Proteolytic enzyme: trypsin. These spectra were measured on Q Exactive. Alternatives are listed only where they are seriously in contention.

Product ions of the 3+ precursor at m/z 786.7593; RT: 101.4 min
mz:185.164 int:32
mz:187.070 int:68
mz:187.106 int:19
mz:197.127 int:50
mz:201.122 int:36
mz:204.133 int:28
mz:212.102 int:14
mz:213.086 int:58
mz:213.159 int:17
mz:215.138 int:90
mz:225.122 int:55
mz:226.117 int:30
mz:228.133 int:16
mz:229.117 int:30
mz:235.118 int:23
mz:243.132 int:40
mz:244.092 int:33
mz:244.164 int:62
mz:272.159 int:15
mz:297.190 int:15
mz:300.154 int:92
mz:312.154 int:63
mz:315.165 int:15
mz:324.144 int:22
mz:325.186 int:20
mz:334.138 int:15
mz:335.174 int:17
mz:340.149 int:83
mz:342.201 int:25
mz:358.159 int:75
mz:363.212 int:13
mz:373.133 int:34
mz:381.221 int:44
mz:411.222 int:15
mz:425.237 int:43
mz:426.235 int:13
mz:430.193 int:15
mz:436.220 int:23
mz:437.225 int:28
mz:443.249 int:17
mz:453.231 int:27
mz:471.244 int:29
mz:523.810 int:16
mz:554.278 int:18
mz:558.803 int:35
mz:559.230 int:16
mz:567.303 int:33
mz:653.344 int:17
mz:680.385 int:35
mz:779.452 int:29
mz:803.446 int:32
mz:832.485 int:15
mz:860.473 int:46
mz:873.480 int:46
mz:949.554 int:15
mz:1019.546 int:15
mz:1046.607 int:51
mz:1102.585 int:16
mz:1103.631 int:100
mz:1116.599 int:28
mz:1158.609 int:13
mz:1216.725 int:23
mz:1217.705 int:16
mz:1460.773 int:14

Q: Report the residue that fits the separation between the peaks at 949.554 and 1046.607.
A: The interval measures 97.053 and matches proline (P), residue mass 97.053.

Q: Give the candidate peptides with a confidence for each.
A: ELDLISVQDEIGPGLVLWHPK
How sure: 99%

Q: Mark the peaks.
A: y2 244.16, y3 381.22, y4 567.30, y5 680.39, y6 779.45, y8 949.55, y9 1046.61, y9 2+ 523.81, y10 1103.63, y11 1216.73, y13 1460.77, b2 243.13, b3 358.16, b4 471.24, y3-H2O 363.21, b2-H2O 225.12, b3-H2O 340.15, b4-H2O 453.23, b6-H2O 653.34, a2 215.14, a4 443.25, int LV-CO 185.16, int SV 187.11, int IS 201.12, int GPG 212.10, int LV 213.16, int VQ 228.13, int LD 229.12, int HP 235.12, int QD 244.09, int EIG 300.15, int SVQ 315.17, int WH 324.14, int IGPG 325.19, int LDL 342.20, int QDE 373.13, int SVQD 430.19, int LWH 437.23

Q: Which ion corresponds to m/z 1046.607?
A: m/z 1046.607 = y9; the last 9 residues (PGLVLWHPK), charge 1+.

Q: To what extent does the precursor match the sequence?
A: Computed m/z 786.7616, giving -3.0 ppm error.

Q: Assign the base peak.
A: m/z: 1103.631 | Ion: y10 | Description: the last 10 residues (GPGLVLWHPK), charge 1+

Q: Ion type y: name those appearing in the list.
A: y2, y3, y4, y5, y6, y8, y9, y10, y11 and y13.